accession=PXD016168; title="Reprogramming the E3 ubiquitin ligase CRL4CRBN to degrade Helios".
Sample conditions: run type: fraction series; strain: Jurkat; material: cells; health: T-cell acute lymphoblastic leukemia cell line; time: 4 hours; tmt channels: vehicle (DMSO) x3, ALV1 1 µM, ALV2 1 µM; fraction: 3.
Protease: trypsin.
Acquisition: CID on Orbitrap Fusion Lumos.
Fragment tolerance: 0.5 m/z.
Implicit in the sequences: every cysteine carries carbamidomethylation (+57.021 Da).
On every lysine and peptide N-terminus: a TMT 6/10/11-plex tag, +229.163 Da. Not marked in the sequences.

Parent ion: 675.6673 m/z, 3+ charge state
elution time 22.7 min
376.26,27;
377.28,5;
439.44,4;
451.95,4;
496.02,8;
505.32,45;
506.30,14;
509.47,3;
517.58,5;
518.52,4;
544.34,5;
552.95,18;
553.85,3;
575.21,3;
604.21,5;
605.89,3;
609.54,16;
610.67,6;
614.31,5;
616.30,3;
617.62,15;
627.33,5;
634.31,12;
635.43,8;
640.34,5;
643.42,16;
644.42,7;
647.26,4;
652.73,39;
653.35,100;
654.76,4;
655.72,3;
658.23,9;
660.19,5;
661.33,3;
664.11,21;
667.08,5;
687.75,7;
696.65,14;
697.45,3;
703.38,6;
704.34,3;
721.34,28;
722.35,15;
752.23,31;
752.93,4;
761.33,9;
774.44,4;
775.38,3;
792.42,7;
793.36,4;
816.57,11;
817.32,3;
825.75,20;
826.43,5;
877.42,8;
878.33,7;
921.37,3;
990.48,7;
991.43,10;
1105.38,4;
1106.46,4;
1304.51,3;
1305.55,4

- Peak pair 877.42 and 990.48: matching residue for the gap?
  The spacing comes out at 113.06. That corresponds to leucine or isoleucine (L/I), residue mass 113.08.

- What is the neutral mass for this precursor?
  The value is 2023.980 Da, the product of (m/z − 1.00728) and 3.

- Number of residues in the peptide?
  A total of 14 residues.

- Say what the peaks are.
  y1 376.26
y2 505.32
y3 634.31
y4 721.34
y5 792.42
b6 877.42
b7 990.48
b7++ 496.02
b9++ 617.62
b10 1304.51
b10++ 652.73
b11++ 696.65
b12++ 761.33
b13++ 825.75
y3-H2O 616.30
y4-H2O 703.38
y5-H2O 774.44
b12-H2O++ 752.23
b13-H2O++ 816.57
y1 iso1 377.28
y2 iso1 506.30
y4 iso1 722.35
y5 iso1 793.36

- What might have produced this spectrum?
  #1 AM[+15.9949]ENGEIDQASEEK	near certain, 99%

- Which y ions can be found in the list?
  y1, y2, y3, y4 and y5.